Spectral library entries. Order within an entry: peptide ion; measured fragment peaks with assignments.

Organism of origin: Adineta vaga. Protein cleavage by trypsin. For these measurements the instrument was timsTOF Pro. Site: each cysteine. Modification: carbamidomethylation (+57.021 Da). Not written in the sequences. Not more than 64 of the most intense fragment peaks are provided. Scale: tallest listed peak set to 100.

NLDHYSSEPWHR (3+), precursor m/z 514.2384
-----
595.311; 100 "y4",
498.257; 53 "y3",
480.222; 29 "b4",
898.415; 28 "y7",
701.255; 15,
1061.477; 13 "y8",
298.157; 13 "y4 2+",
928.380; 12 "b8-H2O",
312.178; 12 "y2",
811.384; 12 "y6",
730.314; 11 "b6",
799.332; 11 "b7-H2O",
663.341; 11,
735.419; 11,
809.458; 11,
368.211; 11,
416.153; 11 "internal DHY",
708.891; 10,
793.346; 10,
634.330; 9,
522.751; 9,
578.277; 9 "y4-NH3",
380.194; 9,
712.400; 9,
434.170; 9,
736.406; 9,
408.190; 9,
700.391; 9,
522.261; 8,
508.572; 8,
463.202; 8,
421.184; 8,
643.277; 8 "b5",
718.815; 8,
253.093; 7 "internal DH",
719.272; 7,
508.282; 7,
783.305; 7,
657.789; 7,
493.274; 7,
586.296; 7,
639.857; 7,
516.729; 7,
607.319; 7,
573.203; 6,
622.331; 6,
542.785; 6,
569.795; 6,
491.194; 6,
503.186; 6 "internal DHYS",
398.148; 6,
472.601; 6,
707.343; 6,
929.369; 6 "b8-NH3",
463.226; 6,
704.859; 6,
470.565; 6,
590.213; 6,
466.594; 6,
251.151; 6,
503.941; 6,
946.386; 6 "b8",
334.143; 6,
396.220; 6
-----
Assignment confidence: very strong

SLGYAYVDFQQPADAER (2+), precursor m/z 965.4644
-----
658.316; 100 "y6",
914.965; 76,
1005.454; 51,
1176.530; 41 "y10",
967.453; 41,
877.392; 40,
786.376; 36 "y7",
1175.544; 33,
914.435; 29 "y8",
655.309; 24 "b6",
958.470; 23,
755.381; 21,
736.368; 20 "b7-H2O",
957.451; 19,
1115.643; 18,
1061.505; 18 "y9",
492.248; 18 "b5",
637.298; 17 "b6-H2O",
929.499; 17,
484.241; 17,
726.385; 16 "a7",
627.319; 16 "a6",
385.172; 15,
1438.676; 13 "y12",
1274.618; 13,
474.236; 13 "b5-H2O",
757.378; 13,
948.432; 13,
1275.598; 13 "y11",
830.424; 11,
754.375; 11 "b7",
865.397; 11 "y15 2+",
559.277; 11,
911.483; 11,
502.251; 10,
741.407; 10,
812.420; 9,
848.903; 9,
709.303; 9,
1432.692; 9,
549.268; 9,
375.198; 8 "y3",
490.224; 8 "y4",
699.337; 8,
699.321; 8,
403.200; 8 "b4-H2O",
1144.547; 8 "b10",
1104.528; 8,
1276.618; 8,
464.254; 7 "a5",
957.914; 7,
958.887; 7,
723.344; 7,
815.307; 7,
687.423; 7,
628.315; 7,
949.960; 6,
600.244; 6,
823.429; 6,
769.351; 6 "y7-NH3",
892.418; 6,
754.356; 5,
1178.521; 5,
719.824; 5
-----
Assignment confidence: strong

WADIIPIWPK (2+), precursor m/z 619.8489
-----
640.383; 100 "y5",
397.219; 70,
373.157; 59 "b3",
753.462; 48 "y6",
430.247; 44 "y3",
981.580; 39 "y8",
458.242; 36 "a4",
982.571; 35,
866.553; 30 "y7",
374.154; 26,
555.293; 25,
520.770; 20,
612.840; 19,
483.321; 18,
554.792; 18,
582.220; 17,
589.352; 16,
982.481; 15,
745.463; 15,
582.289; 15,
403.178; 14,
504.269; 14,
244.172; 14,
230.126; 13 "a2",
543.258; 13,
300.170; 13,
442.259; 13,
483.256; 13,
913.513; 13,
1053.628; 13,
397.257; 13,
754.480; 13,
848.530; 12,
1052.577; 12,
356.119; 12,
512.254; 11,
486.240; 11 "b4",
512.807; 11,
244.165; 11 "y2",
415.238; 11,
644.326; 11,
880.468; 11,
867.542; 11,
824.397; 11,
640.356; 10,
697.368; 10,
300.156; 10 "internal ADI",
347.165; 10,
368.163; 10,
803.417; 10,
562.764; 10,
593.312; 10,
739.431; 10,
964.541; 10 "y8-NH3",
655.341; 9,
369.232; 9,
571.327; 9,
701.409; 9,
1054.612; 9,
828.499; 9,
383.209; 9,
753.910; 9,
593.416; 9,
821.452; 8
-----
Assignment confidence: very strong